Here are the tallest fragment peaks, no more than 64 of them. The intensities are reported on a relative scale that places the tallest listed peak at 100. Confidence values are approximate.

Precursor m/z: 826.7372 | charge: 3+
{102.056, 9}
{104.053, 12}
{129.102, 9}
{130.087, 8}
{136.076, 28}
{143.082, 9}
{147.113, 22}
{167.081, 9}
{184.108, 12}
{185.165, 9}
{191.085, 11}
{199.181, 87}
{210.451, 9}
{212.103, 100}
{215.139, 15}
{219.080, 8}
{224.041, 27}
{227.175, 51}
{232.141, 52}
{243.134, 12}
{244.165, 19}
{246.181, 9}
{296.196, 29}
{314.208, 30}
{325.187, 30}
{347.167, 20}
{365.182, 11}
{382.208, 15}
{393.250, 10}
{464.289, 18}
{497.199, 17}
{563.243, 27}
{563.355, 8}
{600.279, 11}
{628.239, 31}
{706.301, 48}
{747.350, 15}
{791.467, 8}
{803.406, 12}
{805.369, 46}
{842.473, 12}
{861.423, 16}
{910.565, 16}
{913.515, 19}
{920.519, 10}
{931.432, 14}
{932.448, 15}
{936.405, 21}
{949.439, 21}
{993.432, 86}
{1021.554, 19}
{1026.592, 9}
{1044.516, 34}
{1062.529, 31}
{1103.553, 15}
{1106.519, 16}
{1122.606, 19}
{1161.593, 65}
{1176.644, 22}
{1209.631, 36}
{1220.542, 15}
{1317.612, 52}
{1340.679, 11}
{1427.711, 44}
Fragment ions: 232.141 y_2 +GR | 347.167 y_3 +D | 563.243 y_5 +TD | 706.301 y_6 +E(me) | 805.369 y_7 +V | 936.405 y_8 +M | 993.432 y_9 +G | 1106.519 y_10 +L | 1317.612 y_12 +PN | 600.279 b_5 | 747.350 b_6 +F | 949.439 b_8 +TT | 1062.529 b_9 +L | 1161.593 b_10 +V | 931.432 b_8-H2O | 1044.516 b_9-H2O | 296.196 internal TLV-H2O | 314.208 internal TLV | 325.187 internal PNL | 382.208 internal PNLG | 104.053 M immonium | 136.076 Y immonium
Rank 1: IADYHFTTLVPNLGMVE(me)TDDGR, high
Mass error: +0.0 ppm
Share of listed intensity explained: 46%
Cleavages seen: 13 of 21
From protein: GTPase Obg (obg, P20964)
Protein's organism: Bacillus subtilis

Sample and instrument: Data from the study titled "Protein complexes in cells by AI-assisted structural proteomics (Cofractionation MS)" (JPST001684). Organism of origin: Bacillus subtilis subsp. subtilis str. 168. Proteins were subjected to digestion with trypsin. Note that the instrument was Q Exactive.